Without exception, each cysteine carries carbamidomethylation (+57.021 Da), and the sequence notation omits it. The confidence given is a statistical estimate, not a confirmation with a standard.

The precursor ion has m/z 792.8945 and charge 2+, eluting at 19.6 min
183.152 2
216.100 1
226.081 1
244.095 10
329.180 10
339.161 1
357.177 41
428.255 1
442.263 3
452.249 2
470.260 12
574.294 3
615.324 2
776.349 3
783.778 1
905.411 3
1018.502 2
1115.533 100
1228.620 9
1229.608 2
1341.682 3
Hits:
1. NELIPIESDQEAAR - 90%
Modified residues: none; Monoisotopic mass: 1583.7791 Da; Error: -2.9 ppm; Cleavages seen: 6 of 13
Explained peaks: {"a2": 216.100, "b2-H2O": 226.081, "b2": 244.095, "a3": 329.180, "b3-H2O": 339.161, "b3": 357.177, "a4": 442.263, "b4-H2O": 452.249, "b4": 470.260, "y5": 574.294, "y7": 776.349, "y8": 905.411, "y10": 1115.533, "y11": 1228.620, "y12": 1341.682}

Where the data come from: Conditions of this sample: organism: Schwanniomyces etchellsii; strain: CECT 11406; material: yeast cells. The proteins had been digested by trypsin. Instrument used: TripleTOF 6600+.